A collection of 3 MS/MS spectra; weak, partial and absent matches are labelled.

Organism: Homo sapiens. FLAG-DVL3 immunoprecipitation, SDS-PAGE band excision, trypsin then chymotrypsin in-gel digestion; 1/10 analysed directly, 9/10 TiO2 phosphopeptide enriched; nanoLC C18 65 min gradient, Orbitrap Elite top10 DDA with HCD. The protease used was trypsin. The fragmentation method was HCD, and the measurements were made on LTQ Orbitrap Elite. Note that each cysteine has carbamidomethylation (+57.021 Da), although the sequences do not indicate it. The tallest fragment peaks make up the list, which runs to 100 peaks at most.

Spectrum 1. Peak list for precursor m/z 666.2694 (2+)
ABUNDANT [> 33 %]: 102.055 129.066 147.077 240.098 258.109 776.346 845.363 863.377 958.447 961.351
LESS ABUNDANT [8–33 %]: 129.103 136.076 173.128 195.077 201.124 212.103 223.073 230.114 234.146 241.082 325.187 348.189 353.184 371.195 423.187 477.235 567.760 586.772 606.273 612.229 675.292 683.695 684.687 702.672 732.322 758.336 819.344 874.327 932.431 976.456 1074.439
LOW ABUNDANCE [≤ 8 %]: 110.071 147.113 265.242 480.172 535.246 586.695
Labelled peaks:
147.113 → y1+
234.146 → y2+
348.189 → y3+
477.235 → y4+
606.273 → y5+
874.327 → y7+
961.351 → y8+
1074.439 → y9+
258.109 → b2+
371.195 → b3+
129.103 → y1-H2O+
675.292 → y6-H3PO4+
776.346 → y7-H3PO4+
863.377 → y8-H3PO4+
976.456 → y9-H3PO4+
240.098 → b2-H2O+
241.082 → b2-NH3+
353.184 → b3-H2O+
102.055 → a1+
230.114 → a2+
173.128 → internal-LS-CO
201.124 → internal-LS
Proposed sequence: EQLSTS(+79.97)EENSK
Chance of being right: 85%
Close rivals: EQLST(+79.97)SEENSK (15%)
Elemental formula: C49H83N14O27P
Mass error: -3.5 ppm
Matched intensity: 57%
Protein match: Alpha-S2-casein (CSN1S2, P02663)

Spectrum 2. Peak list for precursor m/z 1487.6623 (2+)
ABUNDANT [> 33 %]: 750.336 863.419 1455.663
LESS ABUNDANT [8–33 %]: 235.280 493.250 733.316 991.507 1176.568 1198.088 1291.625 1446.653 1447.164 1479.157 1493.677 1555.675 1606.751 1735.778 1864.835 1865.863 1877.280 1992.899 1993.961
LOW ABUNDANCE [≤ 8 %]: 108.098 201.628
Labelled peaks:
493.250 → y4+
750.336 → y6+
863.419 → y7+
991.507 → y8+
1291.625 → y11+
1493.677 → y13+
1606.751 → y14+
1735.778 → y15+
1864.835 → y16+
1198.088 → y21++
733.316 → y6-NH3+
1455.663 → precursor-CH4SO++
1479.157 → precursor-NH3++
Proposed sequence: SM(+15.99)DDDFGVVKEEISDDNAKLPCFNGR
Chance of being right: 90%
Elemental formula: C124H192N34O47S2
Mass error: -0.7 ppm
Matched intensity: 67%
Protein match: Segment polarity protein dishevelled homolog DVL-3 (DVL3, Q92997)

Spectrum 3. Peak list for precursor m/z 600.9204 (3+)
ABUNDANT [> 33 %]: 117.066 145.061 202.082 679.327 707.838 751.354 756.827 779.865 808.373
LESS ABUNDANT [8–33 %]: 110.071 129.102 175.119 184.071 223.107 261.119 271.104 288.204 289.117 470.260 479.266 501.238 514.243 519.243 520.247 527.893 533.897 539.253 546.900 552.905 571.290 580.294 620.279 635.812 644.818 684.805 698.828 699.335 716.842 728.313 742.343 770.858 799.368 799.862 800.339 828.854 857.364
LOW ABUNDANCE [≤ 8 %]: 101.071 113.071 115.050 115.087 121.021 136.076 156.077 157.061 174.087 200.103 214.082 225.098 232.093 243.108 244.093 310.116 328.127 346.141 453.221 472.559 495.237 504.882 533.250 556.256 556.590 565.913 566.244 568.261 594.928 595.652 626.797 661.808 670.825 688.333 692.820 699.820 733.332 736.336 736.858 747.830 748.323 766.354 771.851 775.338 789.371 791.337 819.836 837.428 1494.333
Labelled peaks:
175.119 → y1+
288.204 → y2+
519.243 → y8++
620.279 → y10++
684.805 → y11++
728.313 → y12++
756.827 → y13++
800.339 → y14++
533.897 → y14+++
828.854 → y15++
552.905 → y15+++
857.364 → y16++
145.061 → b2+
202.082 → b3+
289.117 → b4+
470.260 → y8-H3PO4++
571.290 → y10-H3PO4++
635.812 → y11-H3PO4++
679.327 → y12-H3PO4++
707.838 → y13-H3PO4++
751.354 → y14-H3PO4++
791.337 → y14-H2O++
779.865 → y15-H3PO4++
808.373 → y16-H3PO4++
184.071 → b3-H2O+
271.104 → b4-H2O+
328.127 → b5-H2O+
117.066 → a2+
174.087 → a3+
261.119 → a4+
568.261 → precursor-H3PO4+++
115.050 → internal-GG
214.082 → internal-SGS-H2O
232.093 → internal-SGS
110.071 → imm(H)
Proposed sequence: SGGSGSESDHTTRSS(+79.97)LR
Chance of being right: 30%
Close rivals: SGGSGSESDHTTRS(+79.97)SLR (20%); SGGSGSESDHT(+79.97)TRSSLR (15%); SGGSGSESDHTT(+79.97)RSSLR (15%)
Protein match: Segment polarity protein dishevelled homolog DVL-3 (DVL3, Q92997)